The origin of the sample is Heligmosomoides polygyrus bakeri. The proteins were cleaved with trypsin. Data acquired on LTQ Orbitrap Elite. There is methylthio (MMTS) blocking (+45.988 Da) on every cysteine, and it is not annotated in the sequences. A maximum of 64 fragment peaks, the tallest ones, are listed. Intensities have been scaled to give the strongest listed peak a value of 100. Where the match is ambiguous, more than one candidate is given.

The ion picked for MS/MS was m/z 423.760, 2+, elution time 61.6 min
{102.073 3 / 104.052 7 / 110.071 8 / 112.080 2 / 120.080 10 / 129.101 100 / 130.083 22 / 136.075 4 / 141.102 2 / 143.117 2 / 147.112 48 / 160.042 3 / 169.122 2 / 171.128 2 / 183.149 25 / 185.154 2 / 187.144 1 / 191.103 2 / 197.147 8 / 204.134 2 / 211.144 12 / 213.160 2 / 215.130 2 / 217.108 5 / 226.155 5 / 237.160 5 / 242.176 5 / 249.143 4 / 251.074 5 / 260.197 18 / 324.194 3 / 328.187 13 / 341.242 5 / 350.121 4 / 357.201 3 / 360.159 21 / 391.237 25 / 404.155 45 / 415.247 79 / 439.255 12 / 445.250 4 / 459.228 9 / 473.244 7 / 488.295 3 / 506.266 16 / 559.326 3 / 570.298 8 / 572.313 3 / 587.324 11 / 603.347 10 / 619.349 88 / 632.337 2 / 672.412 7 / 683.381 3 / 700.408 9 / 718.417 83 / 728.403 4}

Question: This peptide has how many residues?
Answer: Residue count: 7.

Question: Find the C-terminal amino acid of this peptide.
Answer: It is lysine (K).

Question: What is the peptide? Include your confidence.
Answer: KVLDMLK, probability 0.99

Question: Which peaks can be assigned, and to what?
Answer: 129.101: y1-H2O+, 619.349: y5+, 718.417: y6+, 415.247: prec-NH3++, 147.112: y1+, 391.237: y3+, 360.159: internal LDM, 260.197: y2+, 506.266: y4+, 328.187: internal VLD, 211.144: b2-NH3+, 439.255: b4-NH3+, 587.324: b5+, 700.408: b6+, 459.228: internal VLDM, 570.298: b5-NH3+, 104.052: immonium M, 672.412: a6+, 473.244: internal LDML, 683.381: b6-NH3+, 559.326: a5+, 213.160: internal VL

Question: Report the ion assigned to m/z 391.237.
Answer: m/z: 391.237 | Ion: y3+ | Description: the last 3 residues (MLK), charge 1+